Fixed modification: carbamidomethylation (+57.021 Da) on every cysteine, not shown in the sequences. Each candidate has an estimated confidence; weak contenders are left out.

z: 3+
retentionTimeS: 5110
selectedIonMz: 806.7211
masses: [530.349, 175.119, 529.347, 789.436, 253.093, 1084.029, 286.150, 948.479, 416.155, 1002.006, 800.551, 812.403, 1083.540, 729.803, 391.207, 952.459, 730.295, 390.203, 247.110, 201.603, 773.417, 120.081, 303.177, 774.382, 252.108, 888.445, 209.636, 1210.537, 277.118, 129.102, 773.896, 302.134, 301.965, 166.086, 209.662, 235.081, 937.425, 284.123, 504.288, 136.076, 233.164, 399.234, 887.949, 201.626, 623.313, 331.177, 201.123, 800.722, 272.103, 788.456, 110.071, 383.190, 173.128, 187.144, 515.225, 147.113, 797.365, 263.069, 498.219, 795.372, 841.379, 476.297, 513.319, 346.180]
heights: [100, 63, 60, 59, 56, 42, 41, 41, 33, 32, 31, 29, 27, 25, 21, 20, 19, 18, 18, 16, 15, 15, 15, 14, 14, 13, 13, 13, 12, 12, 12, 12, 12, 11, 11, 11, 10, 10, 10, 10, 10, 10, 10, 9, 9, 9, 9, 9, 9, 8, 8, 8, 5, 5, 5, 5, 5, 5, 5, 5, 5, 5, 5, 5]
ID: N[Deamidated]HYVEGGDAGNRENFINELIR
Match confidence: moderate
Peak annotations: {"175.119": "y1", "773.417": "y13^2", "887.949": "y16^2", "952.459": "y17^2", "1002.006": "y18^2", "1083.540": "y19^2", "253.093": "b2", "416.155": "b3", "515.225": "b4", "235.081": "b2-18", "800.722": "prec-18^3", "110.071": "immonium H", "120.081": "immonium F", "136.076": "immonium Y", "888.445": "y16^2 iso1"}

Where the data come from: The sample derives from Arabidopsis thaliana. Experimental condition: strain: Columbia-0; genotype: wild type. Digestion of the proteins employed trypsin. The instrument in this experiment was Q Exactive HF; ions were fragmented by HCD.